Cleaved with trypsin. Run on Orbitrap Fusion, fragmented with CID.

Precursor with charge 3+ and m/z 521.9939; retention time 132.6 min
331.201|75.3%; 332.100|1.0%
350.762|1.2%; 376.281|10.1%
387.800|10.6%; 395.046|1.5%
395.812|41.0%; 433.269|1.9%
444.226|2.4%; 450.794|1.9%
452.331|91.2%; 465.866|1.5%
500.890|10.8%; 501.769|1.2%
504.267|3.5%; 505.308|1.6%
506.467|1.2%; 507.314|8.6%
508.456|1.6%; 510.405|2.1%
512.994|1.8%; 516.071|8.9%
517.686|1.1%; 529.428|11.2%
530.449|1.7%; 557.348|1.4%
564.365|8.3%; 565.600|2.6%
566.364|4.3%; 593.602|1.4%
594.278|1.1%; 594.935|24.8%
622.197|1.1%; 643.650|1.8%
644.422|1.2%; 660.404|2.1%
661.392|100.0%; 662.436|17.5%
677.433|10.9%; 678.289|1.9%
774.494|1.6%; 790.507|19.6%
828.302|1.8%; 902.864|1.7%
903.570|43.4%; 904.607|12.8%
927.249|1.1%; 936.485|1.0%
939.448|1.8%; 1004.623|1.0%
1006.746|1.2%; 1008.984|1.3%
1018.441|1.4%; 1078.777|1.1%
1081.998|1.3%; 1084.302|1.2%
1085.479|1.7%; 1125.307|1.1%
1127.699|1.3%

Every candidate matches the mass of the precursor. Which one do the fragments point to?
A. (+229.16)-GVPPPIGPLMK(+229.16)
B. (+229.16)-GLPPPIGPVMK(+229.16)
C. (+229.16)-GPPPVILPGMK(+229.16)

It is C, (+229.16)-GPPPVILPGMK(+229.16). How many b and y ions does each candidate match? 5 for A, 2 for B and 8 for C.

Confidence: strong
Interpreted peaks:
ion	m/z
y1	376.281
y2	507.314
y4	661.392
y4++	331.201
y5	774.494
b5	677.433
b6	790.507
b7	903.570